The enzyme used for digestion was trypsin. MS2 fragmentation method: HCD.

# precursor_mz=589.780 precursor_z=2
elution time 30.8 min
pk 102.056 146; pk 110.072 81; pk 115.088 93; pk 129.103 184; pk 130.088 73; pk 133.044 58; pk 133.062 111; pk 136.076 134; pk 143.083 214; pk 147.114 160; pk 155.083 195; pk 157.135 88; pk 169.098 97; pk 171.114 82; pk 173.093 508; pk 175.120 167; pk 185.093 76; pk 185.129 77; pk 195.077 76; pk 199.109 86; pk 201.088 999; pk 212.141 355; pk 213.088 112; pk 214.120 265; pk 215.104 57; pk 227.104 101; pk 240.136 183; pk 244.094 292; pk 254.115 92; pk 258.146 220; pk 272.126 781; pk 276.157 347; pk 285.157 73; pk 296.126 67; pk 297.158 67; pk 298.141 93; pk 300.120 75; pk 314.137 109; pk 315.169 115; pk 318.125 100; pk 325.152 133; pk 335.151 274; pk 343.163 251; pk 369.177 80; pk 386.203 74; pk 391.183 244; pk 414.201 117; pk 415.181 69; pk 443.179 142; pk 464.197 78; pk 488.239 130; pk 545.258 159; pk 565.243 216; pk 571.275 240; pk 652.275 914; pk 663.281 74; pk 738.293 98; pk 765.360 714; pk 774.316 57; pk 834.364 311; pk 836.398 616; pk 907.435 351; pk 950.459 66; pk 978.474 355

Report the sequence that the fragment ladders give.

With m/z 589.780 and charge 2+, the precursor has a neutral mass of 1177.545 Da.

y fragments, read from the C-terminus, starting with one water and one proton (19.018):
y1 175.120: +156.102 = R
y2 335.151: +160.031 = C(+57.02)
y3 464.197: +129.046 = perhaps E
y4 565.243: +101.046 = T
y5 652.275: +87.032 = S
y6 765.360: +113.085 = L/I
y7 836.398: +71.038 = A
y8 907.435: +71.037 = A
y9 978.474: +71.039 = A
From: last y ion; to: whole peptide (MH+); difference: 200.08 = a gap, perhaps A + E

b-ion ladder, read starting at the N-terminus, from a single proton (1.007):
b2 201.088: +200.081 = a gap, perhaps A + E
b3 272.126: +71.038 = A
b4 343.163: +71.037 = A
b5 414.201: +71.038 = A

Reading, N- to C-terminus: [200.081 Da]AAALST[129.046 Da]C(cam)R (unresolved stretches are given as masses). Each L may be isoleucine.

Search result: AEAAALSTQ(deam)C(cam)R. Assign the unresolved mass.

AE accounts for the 200.081 gap (calc. 200.080).
Q(deam) accounts for the 129.046 gap (calc. 129.043).
Peptide mass: 1177.540 Da (calculated).

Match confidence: very strong, 99%
Annotation:
ion	m/z
imm. E	102.056
int AA-CO	115.088
imm. C(cam)	133.044
int AA	143.083
int AL-CO	157.135
a2	173.093
y1	175.120
int AL	185.129
b2	201.088
int AAA	214.120
b3-H2O	254.115
b3	272.126
a4	315.169
y2-NH3	318.125
b4-H2O	325.152
y2	335.151
b4	343.163
a5	386.203
b5	414.201
y3	464.197
y10-H2O 2+	545.258
y4	565.243
y5	652.275
y6	765.360
y7	836.398
y8	907.435
y9	978.474